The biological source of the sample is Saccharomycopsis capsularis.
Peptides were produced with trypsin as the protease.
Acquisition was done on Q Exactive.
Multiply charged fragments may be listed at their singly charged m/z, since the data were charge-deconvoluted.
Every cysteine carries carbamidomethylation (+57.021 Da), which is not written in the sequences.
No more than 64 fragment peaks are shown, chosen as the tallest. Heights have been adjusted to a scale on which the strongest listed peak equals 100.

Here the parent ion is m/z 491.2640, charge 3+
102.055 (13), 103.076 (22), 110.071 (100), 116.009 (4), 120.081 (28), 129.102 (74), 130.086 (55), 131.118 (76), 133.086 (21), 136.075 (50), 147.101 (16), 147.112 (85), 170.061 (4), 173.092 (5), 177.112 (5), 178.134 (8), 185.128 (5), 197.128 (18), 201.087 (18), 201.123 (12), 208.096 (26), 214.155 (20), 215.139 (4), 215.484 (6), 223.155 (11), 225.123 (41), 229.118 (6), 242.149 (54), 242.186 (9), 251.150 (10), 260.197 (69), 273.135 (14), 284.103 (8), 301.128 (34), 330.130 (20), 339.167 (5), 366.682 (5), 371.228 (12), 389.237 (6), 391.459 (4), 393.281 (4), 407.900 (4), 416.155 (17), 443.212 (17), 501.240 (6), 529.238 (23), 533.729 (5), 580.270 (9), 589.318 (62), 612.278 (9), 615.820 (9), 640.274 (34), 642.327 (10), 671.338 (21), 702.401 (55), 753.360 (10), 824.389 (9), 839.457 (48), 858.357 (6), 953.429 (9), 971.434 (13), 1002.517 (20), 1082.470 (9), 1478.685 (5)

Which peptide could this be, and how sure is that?
LQLDYHIAEEIK, 99%

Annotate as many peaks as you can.
147.112 is y1, 260.197 is y2, 389.237 is y3, 589.318 is y5, 702.401 is y6, 839.457 is y7, 1002.517 is y8, 615.820 is y10^2+, 242.149 is b2, 129.102 is y1-18, 130.086 is y1-17, 242.186 is y2-18, 371.228 is y3-18, 671.338 is y11-17^2+, 225.123 is b2-17, 753.360 is b6-17, 214.155 is a2, 173.092 is internal AE-28, 185.128 is internal IA, 201.087 is internal AE, 201.123 is internal LD-28, 223.155 is internal HI-28, 229.118 is internal LD, 251.150 is internal HI, 273.135 is internal YH-28, 301.128 is internal YH, 330.130 is internal AEE, 416.155 is internal DYH, 443.212 is internal IAEE, 529.238 is internal LDYH, 102.055 is imm. E, 110.071 is imm. H, 136.075 is imm. Y

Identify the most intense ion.
The ion imm. H gives the peak at m/z 110.071; it corresponds to the immonium ion of histidine.

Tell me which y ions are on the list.
y1, y2, y3, y5, y6, y7, y8 and y10.